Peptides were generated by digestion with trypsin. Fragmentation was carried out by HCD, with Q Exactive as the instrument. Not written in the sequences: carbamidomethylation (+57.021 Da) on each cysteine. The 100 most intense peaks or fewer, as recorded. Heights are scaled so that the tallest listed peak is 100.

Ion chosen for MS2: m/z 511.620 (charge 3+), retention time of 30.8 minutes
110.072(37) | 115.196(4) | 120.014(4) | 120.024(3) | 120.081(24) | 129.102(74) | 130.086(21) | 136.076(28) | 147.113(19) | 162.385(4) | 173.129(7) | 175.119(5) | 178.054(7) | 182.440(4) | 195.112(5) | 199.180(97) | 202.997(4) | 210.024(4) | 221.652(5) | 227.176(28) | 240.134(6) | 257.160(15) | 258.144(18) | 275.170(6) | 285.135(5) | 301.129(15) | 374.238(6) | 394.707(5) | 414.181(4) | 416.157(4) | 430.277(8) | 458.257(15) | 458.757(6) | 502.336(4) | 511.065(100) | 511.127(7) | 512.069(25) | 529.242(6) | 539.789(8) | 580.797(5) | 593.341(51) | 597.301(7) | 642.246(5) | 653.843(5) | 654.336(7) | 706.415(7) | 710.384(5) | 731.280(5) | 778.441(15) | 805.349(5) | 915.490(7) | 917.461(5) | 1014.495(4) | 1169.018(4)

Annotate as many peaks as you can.
147.11,y1
275.17,y2
374.24,y3
502.34,y4
778.44,y6
915.49,y7
458.26,y7^2+
539.79,y8^2+
597.30,y9^2+
653.84,y10^2+
710.38,y11^2+
227.18,b2
129.10,y1-H2O
130.09,y1-NH3
257.16,y2-H2O
258.14,y2-NH3
199.18,a2
285.14,internal HF
301.13,internal YH
416.16,internal DYH
529.24,internal LDYH
110.07,imm. H
120.08,imm. F
136.08,imm. Y
458.76,y7^2+ 13C

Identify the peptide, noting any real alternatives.
LLLDYHFEKVQK
Conf.: 99%

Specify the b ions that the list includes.
b2.